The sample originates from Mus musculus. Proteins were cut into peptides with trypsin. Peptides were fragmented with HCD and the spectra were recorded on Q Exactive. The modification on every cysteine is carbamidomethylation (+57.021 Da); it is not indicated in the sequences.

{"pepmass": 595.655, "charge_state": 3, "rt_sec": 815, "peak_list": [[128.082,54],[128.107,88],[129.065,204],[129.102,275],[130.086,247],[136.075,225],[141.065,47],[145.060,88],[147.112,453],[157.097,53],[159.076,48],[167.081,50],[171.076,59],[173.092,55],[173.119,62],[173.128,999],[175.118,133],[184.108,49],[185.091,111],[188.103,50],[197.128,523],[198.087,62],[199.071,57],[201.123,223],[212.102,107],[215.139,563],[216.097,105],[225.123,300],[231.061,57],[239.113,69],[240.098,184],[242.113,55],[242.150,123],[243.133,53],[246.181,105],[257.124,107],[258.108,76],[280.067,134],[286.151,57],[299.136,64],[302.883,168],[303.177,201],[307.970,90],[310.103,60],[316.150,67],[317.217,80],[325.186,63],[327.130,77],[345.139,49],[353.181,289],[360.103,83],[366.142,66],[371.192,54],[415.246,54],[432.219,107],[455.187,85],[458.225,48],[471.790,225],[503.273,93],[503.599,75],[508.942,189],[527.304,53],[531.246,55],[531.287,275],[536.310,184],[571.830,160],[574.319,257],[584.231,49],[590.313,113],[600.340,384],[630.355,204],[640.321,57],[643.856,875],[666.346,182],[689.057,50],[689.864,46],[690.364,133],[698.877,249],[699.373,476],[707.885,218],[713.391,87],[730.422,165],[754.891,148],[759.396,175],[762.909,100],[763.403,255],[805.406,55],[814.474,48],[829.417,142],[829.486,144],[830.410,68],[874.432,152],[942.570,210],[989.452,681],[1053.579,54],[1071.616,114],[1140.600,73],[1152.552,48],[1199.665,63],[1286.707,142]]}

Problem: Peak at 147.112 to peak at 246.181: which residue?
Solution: The gap equals 99.069 and corresponds to valine (V), which has a residue mass of 99.068.

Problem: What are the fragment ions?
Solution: 147.112 [y(1)] | 246.181 [y(2)] | 574.319 [y(6)] | 730.422 [y(7)] | 829.486 [y(8)] | 415.246 [y(8)(2+)] | 942.570 [y(9)] | 471.790 [y(9)(2+)] | 1071.616 [y(10)] | 536.310 [y(10)(2+)] | 571.830 [y(11)(2+)] | 1199.665 [y(12)] | 600.340 [y(12)(2+)] | 1286.707 [y(13)] | 643.856 [y(13)(2+)] | 707.885 [y(14)(2+)] | 243.133 [b(2)] | 371.192 [b(3)] | 129.102 [y(1)-18] | 130.086 [y(1)-17] | 713.391 [y(7)-17] | 527.304 [y(10)-18(2+)] | 698.877 [y(14)-18(2+)] | 699.373 [y(14)-17(2+)] | 762.909 [y(15)-18(2+)] | 763.403 [y(15)-17(2+)] | 225.123 [b(2)-18] | 353.181 [b(3)-18] | 215.139 [a(2)] | 129.065 [int. GA] | 145.060 [int. SG] | 188.103 [int. QS-28] | 198.087 [int. QS-18] | 216.097 [int. QS] | 240.098 [int. GAE-18] | 242.113 [int. PGS] | 242.150 [int. LQ] | 257.124 [int. QQ] | 258.108 [int. GAE] | 345.139 [int. SGAE]

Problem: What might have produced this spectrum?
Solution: ELQQSGAELVRPGSSVK
Posterior probability: 0.99
Could also be: none
Looks chimeric with: SIDDEVVEQR, 2+, precursor 595.29. Ions: 175.118 [y(1)] | 201.123 [b(2)] | 303.177 [y(2)] | 316.150 [b(3)] | 432.219 [y(3)] | 531.287 [y(4)] | 630.355 [y(5)] | 759.396 [y(6)] | 989.452 [y(8)]